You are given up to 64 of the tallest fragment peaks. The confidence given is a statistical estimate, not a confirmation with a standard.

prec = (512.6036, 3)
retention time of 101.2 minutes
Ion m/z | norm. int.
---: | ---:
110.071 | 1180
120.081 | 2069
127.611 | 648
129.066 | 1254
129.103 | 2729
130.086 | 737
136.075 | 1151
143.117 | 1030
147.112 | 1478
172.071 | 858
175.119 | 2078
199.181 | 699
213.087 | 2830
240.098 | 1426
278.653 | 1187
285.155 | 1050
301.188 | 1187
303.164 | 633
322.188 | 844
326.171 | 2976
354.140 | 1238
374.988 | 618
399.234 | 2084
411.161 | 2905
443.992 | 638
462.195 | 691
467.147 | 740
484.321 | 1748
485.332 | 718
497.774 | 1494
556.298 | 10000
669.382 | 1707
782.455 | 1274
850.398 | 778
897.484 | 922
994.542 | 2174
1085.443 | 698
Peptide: EQNGLPDIIPHFR
Match probability: 99%
Mods: none
Elemental formula: C69H106N20O20
Monoisotopic mass: 1534.7892 Da
Error: -0.2 ppm
Explained intensity: 67%
Bond coverage: 7 of 12
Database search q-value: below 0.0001
Source protein: Small ribosomal subunit biogenesis GTPase RsgA (rsgA, A0ABM5LWA7)
Residues: 153-165
Protein's organism: Bacillus atrophaeus
Explained peaks:
imm(H)	110.071
imm(F)	120.081
internal NG	172.071
y1	175.119
internal PD	213.087
b2-H2O	240.098
y4(2+)	278.653
internal NGL	285.155
y2	322.188
internal LPD	326.171
b3-H2O	354.140
b4-H2O	411.161
y8(2+)	497.774
y4	556.298
y5	669.382
y6	782.455
b8-NH3	850.398
y7	897.484
y8	994.542

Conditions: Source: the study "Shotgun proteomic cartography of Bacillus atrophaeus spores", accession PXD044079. Species of origin: Bacillus atrophaeus ATCC 9372. The sample: strain: ATCC 9372; material: spores; extract: SDS-PAGE single band, trypsin digest. Protease: trypsin. Data were collected on Q Exactive HF.